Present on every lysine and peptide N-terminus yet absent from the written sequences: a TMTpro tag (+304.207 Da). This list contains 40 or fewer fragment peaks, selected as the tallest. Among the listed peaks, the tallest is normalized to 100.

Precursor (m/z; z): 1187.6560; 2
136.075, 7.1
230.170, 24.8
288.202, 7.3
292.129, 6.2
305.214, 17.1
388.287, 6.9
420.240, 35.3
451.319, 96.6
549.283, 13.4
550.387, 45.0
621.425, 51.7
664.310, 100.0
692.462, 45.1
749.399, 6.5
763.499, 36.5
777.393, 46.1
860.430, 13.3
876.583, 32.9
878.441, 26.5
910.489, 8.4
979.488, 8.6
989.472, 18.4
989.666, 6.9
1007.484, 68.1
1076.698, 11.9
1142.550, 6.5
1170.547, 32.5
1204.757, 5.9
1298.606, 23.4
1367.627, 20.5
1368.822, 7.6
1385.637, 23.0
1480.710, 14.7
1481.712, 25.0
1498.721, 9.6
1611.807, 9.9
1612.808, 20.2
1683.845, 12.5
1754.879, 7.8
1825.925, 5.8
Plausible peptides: {"DEDITEYQSILAAAVK": 0.99}
PTMs: only the fixed ones | Theoretical neutral mass: 2373.2925 Da | Intensity explained: 90% | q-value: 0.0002 | Source protein: Glutathione S-transferase kappa 1 (Gstk1, Q9DCM2) | Location: 129-144 | Residues the ladder does not order: none
Fragment assignments: y1 +K at 451.319, y2 +V at 550.387, y3 +A at 621.425, y4 +A at 692.462, y5 +A at 763.499, y6 +L at 876.583, y7 +I at 989.666, y8 +S at 1076.698, y9 +Q at 1204.757, b1 +D at 420.240, b2 +E at 549.283, b3 +D at 664.310, b4 +I at 777.393, b5 +T at 878.441, b6 +E at 1007.484, b7 +Y at 1170.547, b8 +Q at 1298.606, b9 +S at 1385.637, b10 +I at 1498.721, b11 +L at 1611.807, b5-H2O at 860.430, b6-H2O at 989.472, b9-H2O at 1367.627, b10-H2O at 1480.710, a4 at 749.399, a6 at 979.488, a7 at 1142.550, internal-YQ at 292.129, imm Y at 136.075, cleaved tag at 305.214, b10-H2O iso1 at 1481.712

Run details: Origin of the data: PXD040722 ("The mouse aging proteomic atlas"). Source species: Mus musculus. Conditions of this sample: strain: C57BL/6J; genotype: wild type; mixed in run: ages 6, 15, 24 and 30 months. Protease: trypsin. For these measurements the instrument was Orbitrap Fusion Lumos.